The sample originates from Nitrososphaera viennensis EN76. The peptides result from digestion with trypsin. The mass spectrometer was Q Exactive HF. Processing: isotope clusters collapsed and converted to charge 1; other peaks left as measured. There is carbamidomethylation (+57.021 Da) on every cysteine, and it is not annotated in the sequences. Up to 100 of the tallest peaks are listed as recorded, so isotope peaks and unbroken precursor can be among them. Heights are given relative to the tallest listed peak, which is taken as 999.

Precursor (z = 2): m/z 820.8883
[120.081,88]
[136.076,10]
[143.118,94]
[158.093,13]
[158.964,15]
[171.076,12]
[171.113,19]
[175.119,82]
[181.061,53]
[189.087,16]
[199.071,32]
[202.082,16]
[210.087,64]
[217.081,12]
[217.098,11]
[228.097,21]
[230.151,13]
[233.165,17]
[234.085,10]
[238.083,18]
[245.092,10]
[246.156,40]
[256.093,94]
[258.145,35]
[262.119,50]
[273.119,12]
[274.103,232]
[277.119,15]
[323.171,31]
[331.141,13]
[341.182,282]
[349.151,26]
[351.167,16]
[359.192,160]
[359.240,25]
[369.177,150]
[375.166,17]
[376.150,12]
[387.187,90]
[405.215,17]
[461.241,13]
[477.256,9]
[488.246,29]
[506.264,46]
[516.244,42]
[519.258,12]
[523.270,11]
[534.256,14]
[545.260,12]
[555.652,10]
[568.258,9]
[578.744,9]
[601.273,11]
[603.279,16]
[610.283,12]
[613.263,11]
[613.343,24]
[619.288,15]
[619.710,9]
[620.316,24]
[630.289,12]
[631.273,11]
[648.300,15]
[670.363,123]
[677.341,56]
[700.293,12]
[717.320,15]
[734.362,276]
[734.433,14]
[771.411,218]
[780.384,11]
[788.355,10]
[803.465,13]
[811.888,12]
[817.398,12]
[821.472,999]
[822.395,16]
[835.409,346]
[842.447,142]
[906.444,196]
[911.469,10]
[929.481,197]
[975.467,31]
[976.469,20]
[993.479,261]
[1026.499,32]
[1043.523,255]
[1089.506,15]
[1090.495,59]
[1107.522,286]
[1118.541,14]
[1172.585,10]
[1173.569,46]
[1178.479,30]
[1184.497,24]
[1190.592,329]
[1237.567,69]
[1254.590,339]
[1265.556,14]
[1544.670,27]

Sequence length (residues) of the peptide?
16 residues in total.

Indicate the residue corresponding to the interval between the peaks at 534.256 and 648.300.
The gap amounts to 114.044; the matching residue is asparagine (N) at residue mass 114.043.

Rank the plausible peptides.
* ESGIFNSATGGNM(+15.99)LAR | 0.99

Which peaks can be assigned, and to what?
y8 835.409
y12 1254.590
y12-CH4SO 1190.592
y11 1107.522
y7 734.362
y10 993.479
y11-CH4SO 1043.523
b3 274.103
y8-CH4SO 771.411
y10-CH4SO 929.481
y9 906.444
a4 359.192
b4-H2O 369.177
y9-CH4SO 842.447
y7-CH4SO 670.363
b3-H2O 256.093
GI-CO internal 143.118
b4 387.187
imm. F 120.081
y1 175.119
y12-NH3 1237.567
y11-NH3 1090.495
y6 677.341
FN internal 262.119
a5 506.264
b5-H2O 516.244
y2 246.156
SGI internal 258.145
b2-H2O 199.071
y10-H2O 975.467
FNS internal 349.151
y3 359.240
y5 620.316
y6-CH4SO 613.343
y10-H2O M+1 976.469
GI internal 171.113
SGIF internal 405.215
a2 189.087
NS internal 202.082
y12-NH3++ 619.288
b6 648.300
y11-H2O 1089.506
b7-H2O 717.320
b5 534.256
y1-NH3 158.093
FNS-H2O internal 331.141
b2 217.081
y8-H2O 817.398
b6-H2O 630.289
precursor-H2O++ 811.888
NSA internal 273.119
y11-H2O++ 545.260
b6-NH3 631.273
b8-H2O 788.355

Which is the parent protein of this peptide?
Uncharacterized protein (NVIE_000990, A0A060HFY0), residues 156 to 171.